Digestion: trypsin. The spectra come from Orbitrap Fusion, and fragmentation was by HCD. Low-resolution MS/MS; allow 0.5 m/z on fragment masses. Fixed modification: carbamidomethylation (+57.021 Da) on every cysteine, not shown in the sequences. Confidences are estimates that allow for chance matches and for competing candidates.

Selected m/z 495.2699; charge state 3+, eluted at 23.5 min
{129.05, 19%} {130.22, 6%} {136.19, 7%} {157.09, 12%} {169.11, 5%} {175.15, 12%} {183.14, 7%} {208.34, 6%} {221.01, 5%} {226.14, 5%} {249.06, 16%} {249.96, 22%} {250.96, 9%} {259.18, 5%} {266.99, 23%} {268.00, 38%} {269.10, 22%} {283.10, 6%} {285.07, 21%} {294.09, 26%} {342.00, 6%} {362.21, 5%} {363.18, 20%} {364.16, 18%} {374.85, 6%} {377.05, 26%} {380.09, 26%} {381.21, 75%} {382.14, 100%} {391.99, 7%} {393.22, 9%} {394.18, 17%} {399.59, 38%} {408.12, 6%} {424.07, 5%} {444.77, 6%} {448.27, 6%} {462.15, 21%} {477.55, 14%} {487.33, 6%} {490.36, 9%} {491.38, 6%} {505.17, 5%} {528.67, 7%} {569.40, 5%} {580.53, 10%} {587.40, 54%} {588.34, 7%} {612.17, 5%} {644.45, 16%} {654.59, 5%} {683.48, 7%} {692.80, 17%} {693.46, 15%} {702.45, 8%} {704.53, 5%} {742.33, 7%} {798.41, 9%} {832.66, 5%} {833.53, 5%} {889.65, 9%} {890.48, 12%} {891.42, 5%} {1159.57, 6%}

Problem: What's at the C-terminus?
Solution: Residue: arginine (R).

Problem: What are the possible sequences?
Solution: VPKKEEADPLAMR
Match confidence: secure

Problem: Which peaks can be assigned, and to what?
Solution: 157.09 is y1-H2O, 169.11 is a2, 175.15 is y1, 294.09 is y5^2 or b8-H2O^3, 377.05 is y3, 391.99 is b7^2, 490.36 is y4, 569.40 is y5-H2O, 580.53 is y10^2, 587.40 is y5, 588.34 is y5 13C, 644.45 is y11^2, 692.80 is y12^2, 702.45 is y6, 1159.57 is y10

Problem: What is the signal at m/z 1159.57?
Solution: m/z 1159.57, ion y10, the last 10 residues (KEEADPLAMR), charge 1+.

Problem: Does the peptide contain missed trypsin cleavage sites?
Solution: 2 altogether: after K3 and K4.

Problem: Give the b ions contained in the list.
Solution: b7.